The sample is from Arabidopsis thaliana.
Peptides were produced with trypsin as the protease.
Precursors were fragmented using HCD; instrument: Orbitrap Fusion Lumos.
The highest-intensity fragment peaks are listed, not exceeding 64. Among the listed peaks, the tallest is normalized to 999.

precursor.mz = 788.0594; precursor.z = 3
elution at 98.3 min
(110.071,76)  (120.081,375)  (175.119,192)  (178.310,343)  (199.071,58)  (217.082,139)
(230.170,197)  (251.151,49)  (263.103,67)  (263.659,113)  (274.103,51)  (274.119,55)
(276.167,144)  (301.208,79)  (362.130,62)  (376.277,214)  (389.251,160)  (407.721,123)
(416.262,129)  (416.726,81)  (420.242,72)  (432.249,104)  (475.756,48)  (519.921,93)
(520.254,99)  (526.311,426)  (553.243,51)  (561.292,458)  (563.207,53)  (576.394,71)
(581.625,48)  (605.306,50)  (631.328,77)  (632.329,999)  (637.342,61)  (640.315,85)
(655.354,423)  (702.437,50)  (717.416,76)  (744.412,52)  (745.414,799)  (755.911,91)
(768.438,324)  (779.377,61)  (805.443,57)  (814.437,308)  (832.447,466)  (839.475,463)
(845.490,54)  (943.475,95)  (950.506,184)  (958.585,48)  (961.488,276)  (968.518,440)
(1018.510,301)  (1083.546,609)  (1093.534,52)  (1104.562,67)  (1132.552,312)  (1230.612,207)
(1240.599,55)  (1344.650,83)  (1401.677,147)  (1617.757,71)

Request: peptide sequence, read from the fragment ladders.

Neutral precursor mass: 2361.156 Da, from m/z 788.0594 at charge 3+.

y series, read from the C-terminus, beginning at water plus a proton (19.018):
y1 175.119: +156.101 = R
y2 276.167: +101.048 = T
y3 389.251: +113.084 = L/I
y4 526.311: +137.060 = H
y5 655.354: +129.043 = E
y6 768.438: +113.084 = L/I
y7 839.475: +71.037 = A
y8 968.518: +129.043 = E
y9 1083.546: +115.028 = D
y10 1230.612: +147.066 = F
y11 1344.650: +114.038 = N
y12 1401.677: +57.027 = G
y14 1617.757: +216.080 = a gap (could be D + T, or E + S, in either order)
MH+ minus the last y ion: 744.41 = unidentified residues

b-ion ladder, read starting at the N-terminus, from a single proton (1.007):
b1 301.208: +300.201 = A with the terminal +229.16
b2 432.249: +131.041 = M
b3 561.292: +129.043 = E
b4 632.329: +71.037 = A
b5 745.414: +113.085 = L/I
b6 832.447: +87.033 = S
b7 961.488: +129.041 = E
b8 1018.510: +57.022 = G
b9 1132.552: +114.042 = N

The match is the peptide [+229.1629]-AMEALSEGNFDEAIEHLTR. Its calculated mass is 2361.147 Da. Caveat: nothing in these steps tells L from I.

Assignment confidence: almost certain, 99%
Annotated peaks: imm. H at 110.071, imm. F at 120.081, y1 at 175.119, int. SE-H2O at 199.071, int. SE at 217.082, cleaved tag at 230.170, int. HL at 251.151, int. FD at 263.103, y4++ at 263.659, int. SEG at 274.103, y2 at 276.167, b1 at 301.208, y3 at 389.251, y7++ at 420.242, b2 at 432.249, y8-H2O++ at 475.756, y4 at 526.311, b3 at 561.292, b4 at 632.329, y5-H2O at 637.342, y5 at 655.354, a5 at 717.416, b5 at 745.414, y6 at 768.438, b6-H2O at 814.437, b6 at 832.447, y7 at 839.475, b7-H2O at 943.475, y8-H2O at 950.506, b7 at 961.488, y8 at 968.518, b8 at 1018.510, y9 at 1083.546, a9 at 1104.562, b9 at 1132.552, y10 at 1230.612, y11 at 1344.650, y12 at 1401.677, y14 at 1617.757